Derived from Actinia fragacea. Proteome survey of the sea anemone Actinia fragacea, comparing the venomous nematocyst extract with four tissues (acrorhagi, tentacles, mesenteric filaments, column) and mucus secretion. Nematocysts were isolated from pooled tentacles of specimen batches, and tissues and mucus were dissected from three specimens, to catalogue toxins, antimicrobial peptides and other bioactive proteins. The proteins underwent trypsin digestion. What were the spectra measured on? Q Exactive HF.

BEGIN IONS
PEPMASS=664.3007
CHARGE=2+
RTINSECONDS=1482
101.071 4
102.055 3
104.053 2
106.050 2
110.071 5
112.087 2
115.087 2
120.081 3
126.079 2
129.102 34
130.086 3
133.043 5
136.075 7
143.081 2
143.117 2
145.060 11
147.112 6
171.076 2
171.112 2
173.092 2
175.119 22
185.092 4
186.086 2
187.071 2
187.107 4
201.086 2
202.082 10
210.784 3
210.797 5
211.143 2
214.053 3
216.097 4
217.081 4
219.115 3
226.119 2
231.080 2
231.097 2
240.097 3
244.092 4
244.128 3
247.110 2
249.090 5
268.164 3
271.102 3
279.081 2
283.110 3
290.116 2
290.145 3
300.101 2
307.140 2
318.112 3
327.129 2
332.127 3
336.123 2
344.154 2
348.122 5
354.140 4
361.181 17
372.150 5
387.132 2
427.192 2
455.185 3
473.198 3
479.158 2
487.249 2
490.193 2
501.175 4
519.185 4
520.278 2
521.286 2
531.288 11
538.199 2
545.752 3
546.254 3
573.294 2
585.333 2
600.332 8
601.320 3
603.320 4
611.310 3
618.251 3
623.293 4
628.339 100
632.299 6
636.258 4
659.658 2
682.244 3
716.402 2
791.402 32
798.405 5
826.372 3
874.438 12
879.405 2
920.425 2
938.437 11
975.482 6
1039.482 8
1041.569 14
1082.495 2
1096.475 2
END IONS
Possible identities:
1. SGGSTM(ox)YPGIADR: 99%
Mods: oxidation on M6 | Theoretical neutral mass: 1326.5874 Da | Mass error: -0.4 ppm | Matched intensity: 56% | Bonds covered: 10 of 12 | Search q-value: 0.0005 | Measured neutral mass: 1326.587 Da | Termini: one end was not made by the enzyme
Peak annotations: 104.053 imm. M, 112.087 imm. R-NH3, 136.075 imm. Y, 143.117 internal-GI-CO, 145.060 b2+, 171.112 internal-GI, 175.119 y1+, 187.071 internal-AD, 202.082 b3+, 231.080 internal-TM(ox)-H2O, 249.090 internal-TM(ox), 268.164 internal-PGI, 271.102 b4-H2O+, 290.145 y2+, 318.112 internal-STM(ox)-H2O, 336.123 internal-STM(ox), 344.154 y3-NH3+, 361.181 y3+, 372.150 b5-H2O+, 473.198 b6-CH4SO+, 519.185 b6-H2O+, 531.288 y5+, 611.310 y6-NH3+, 628.339 y6+, 632.299 prec-CH4SO++, 636.258 b7-CH4SO+, 682.244 b7-H2O+, 791.402 y7+, 874.438 y8-CH4SO+, 920.425 y8-H2O+, 938.437 y8+, 975.482 y9-CH4SO+, 1039.482 y9+